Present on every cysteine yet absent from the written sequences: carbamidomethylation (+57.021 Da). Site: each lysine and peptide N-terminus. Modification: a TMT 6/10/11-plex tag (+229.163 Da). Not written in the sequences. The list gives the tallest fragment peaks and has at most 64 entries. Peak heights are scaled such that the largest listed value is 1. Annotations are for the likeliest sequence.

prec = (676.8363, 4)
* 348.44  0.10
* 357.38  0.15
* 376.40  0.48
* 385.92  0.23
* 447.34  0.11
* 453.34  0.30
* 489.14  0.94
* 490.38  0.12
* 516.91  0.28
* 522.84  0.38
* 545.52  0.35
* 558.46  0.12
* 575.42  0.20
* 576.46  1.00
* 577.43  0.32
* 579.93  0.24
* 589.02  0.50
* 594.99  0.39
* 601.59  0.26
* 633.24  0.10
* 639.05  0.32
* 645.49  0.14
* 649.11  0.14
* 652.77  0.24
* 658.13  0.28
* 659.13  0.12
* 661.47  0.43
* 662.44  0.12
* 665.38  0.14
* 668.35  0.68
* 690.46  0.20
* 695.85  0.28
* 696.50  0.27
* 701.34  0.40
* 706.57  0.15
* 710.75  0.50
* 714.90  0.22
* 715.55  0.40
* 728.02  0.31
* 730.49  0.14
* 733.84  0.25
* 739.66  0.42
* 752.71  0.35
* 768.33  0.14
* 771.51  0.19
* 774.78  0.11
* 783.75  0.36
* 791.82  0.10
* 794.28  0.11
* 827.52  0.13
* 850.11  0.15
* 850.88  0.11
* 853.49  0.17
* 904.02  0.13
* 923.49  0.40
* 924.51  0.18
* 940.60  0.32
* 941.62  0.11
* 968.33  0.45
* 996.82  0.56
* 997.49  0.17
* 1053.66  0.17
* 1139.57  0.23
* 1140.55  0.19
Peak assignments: y1 +K 376.40 | y2 +L 489.14 | y3 +S 576.46 | y4^2 +H 357.38 | y5^2 +G 385.92 | y9^2 601.59 | y10^2 +L 658.13 | y11^2 +N 714.90 | y12^2 +H 783.75 | y12^3 522.84 | y14^3 +SE 594.99 | b5 661.47 | b7 +FD 923.49 | b9 +SE 1139.57 | b10^2 +H 639.05 | b11^2 +N 695.85 | b12^2 +L 752.71 | b16^2 968.33 | b17^2 +G 996.82 | b18^3 +H 710.75 | b19^3 +S 739.66 | y3-H2O 558.46 | y3 M+1 577.43 | b5 M+1 662.44 | b7 M+1 924.51 | b9 M+1 1140.55
Possible sequences:
#1 AGSSEFDSEHNLTSNEGHSLK - 0.99
PTMs: only the fixed ones
Monoisotopic mass: 2703.3142 Da
Error: +0.7 ppm
Matched intensity: 54%
Cleavages seen: 11 of 20
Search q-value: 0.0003
Protein's organism: Homo sapiens
Neutral mass: 2703.316 Da
Order taken from the database: A1-E5, F6-D7, S8-E9, T13-E16

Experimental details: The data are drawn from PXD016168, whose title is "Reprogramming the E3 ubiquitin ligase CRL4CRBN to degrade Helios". Organism: Homo sapiens. Sample details: run type: fraction series; strain: Jurkat; material: cells; health: T-cell acute lymphoblastic leukemia cell line; time: 4 hours; tmt channels: vehicle (DMSO) x3, ALV1 1 µM, ALV2 1 µM; fraction: 22. Protease for the digest: trypsin. These are CID spectra acquired on Orbitrap Fusion Lumos. Fragments were measured at unit resolution, so match them within 0.5 m/z.